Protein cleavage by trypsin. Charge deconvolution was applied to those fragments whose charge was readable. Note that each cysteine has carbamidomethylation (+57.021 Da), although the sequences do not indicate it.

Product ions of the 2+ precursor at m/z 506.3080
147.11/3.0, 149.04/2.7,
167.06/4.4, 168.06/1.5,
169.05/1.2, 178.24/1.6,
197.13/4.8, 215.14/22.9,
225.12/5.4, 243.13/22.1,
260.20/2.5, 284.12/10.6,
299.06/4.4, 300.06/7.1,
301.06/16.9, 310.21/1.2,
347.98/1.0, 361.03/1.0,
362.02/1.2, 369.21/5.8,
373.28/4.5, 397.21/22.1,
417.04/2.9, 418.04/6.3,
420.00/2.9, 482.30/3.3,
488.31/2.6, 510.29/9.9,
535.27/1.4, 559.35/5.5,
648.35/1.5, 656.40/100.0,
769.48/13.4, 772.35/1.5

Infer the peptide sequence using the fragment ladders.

The precursor is at m/z 506.3080, its charge is 2+, and its neutral mass is 1010.601 Da.

y series (read from the C-terminus; start 19.018, water plus a proton):
y1 147.11: +128.09 = K
y2 260.20: +113.09 = L/I
y3 373.28: +113.08 = L/I
y4 488.31: +115.03 = D
y5 559.35: +71.04 = A
y6 656.40: +97.05 = P
y7 769.48: +113.08 = L/I
From the final y ion to the whole peptide (MH+): 242.13 = a gap (could be E + L/I, or K + N, in either order)

Putting the steps together: <242.13>LPADLLK. This is not a full sequence. Read L as L or I.

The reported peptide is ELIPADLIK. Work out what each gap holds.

The gap of 242.13 is EL, calculated 242.127.
Total: 1010.601 Da calculated, 1010.601 Da from the precursor.

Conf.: high
Peak identities: {"147.11": "y1", "215.14": "a2", "225.12": "b2-H2O", "243.13": "b2", "260.20": "y2", "284.12": "int(PAD)", "373.28": "y3", "397.21": "int(IPAD)", "488.31": "y4", "510.29": "int(PADLI)", "559.35": "y5", "656.40": "y6", "769.48": "y7"}